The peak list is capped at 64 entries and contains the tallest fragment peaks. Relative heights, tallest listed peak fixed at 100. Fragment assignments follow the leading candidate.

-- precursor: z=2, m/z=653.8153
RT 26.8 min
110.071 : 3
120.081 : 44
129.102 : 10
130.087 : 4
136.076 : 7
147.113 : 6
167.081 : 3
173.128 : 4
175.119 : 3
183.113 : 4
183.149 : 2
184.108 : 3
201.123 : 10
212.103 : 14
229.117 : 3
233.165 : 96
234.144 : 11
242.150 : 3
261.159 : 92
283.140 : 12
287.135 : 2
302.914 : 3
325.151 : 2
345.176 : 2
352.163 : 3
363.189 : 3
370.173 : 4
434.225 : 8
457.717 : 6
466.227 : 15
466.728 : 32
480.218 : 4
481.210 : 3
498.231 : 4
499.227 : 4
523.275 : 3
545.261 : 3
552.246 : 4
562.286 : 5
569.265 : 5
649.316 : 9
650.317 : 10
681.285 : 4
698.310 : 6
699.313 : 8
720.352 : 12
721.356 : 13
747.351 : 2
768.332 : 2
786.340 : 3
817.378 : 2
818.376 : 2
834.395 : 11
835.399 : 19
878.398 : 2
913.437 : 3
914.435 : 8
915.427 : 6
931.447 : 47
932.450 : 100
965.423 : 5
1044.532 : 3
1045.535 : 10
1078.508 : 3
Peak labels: 147.11 [y1 +K]; 747.35 [y6]; 878.40 [y7 +M]; 965.42 [y8 +S]; 1078.51 [y9 +L]; 229.12 [b2 +EV]; 129.10 [y1-H2O]; 130.09 [y1-NH3]; 201.12 [a2]
Sequence: EVLSMDDEIQK, 0.90
Formula: C54H91N13O22S | Precursor mass error: +2.9 ppm | Bond coverage: 5 of 10 | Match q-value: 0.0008 | Taxon: Homo sapiens | Residues the ladder does not order: E1-V2, D6-Q10
Likely co-fragmented peptide: FLIPNASQAESK, charge 2, m/z 652.85; its peaks: 234.14 [y2]; 261.16 [b2]; 363.19 [y3]; 434.23 [y4]; 562.29 [y5]; 649.32 [y6]; 720.35 [y7]; 834.40 [y8]; 931.45 [y9]; 1044.53 [y10]

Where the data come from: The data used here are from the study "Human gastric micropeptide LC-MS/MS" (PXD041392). Source species: Homo sapiens. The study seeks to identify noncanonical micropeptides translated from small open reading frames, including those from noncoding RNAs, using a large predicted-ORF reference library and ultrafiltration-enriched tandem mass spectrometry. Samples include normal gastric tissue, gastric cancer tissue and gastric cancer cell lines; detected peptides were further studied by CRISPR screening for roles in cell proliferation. Experimental condition: extract: 3-10 kDa ultrafiltration fraction. Peptides were produced with trypsin as the protease. The measurements used Orbitrap Fusion Lumos as the mass spectrometer and HCD for fragmentation.